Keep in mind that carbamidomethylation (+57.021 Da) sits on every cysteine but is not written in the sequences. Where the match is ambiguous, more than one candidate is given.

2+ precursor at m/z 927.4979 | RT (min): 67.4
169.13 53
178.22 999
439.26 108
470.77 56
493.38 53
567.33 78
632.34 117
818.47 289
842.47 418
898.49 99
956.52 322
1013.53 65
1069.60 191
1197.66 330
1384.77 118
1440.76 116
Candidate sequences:
1) MSPVK(+114.04)QLNPINLTER | good
Modified residues: a diglycine remnant of ubiquitin on K5
Precursor error: -0.9 ppm
Matched intensity: 57%
Measured neutral mass: 1852.981 Da
Residues whose order the peaks leave open: M1-S2, P3-K5, P9-I10, N11-R15
Labelled peaks: PVK(+114.04) internal (439.26) | PVK(+114.04)Q internal (567.33) | y5 (632.34) | y13^2 (818.47) | y7 (842.47) | b7 (898.49) | y8 (956.52) | y9 (1069.60) | y10 (1197.66)

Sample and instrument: Derived from Homo sapiens. Sample conditions: strain: HEK293T; material: cells; genotype: mysterin RING finger mutant (H4014N) overexpression; extract: K-ε-GG ubiquitin remnant peptide enrichment. The protein sample was treated with trypsin for digestion. The measurements used Orbitrap Fusion Lumos as the mass spectrometer and HCD for fragmentation.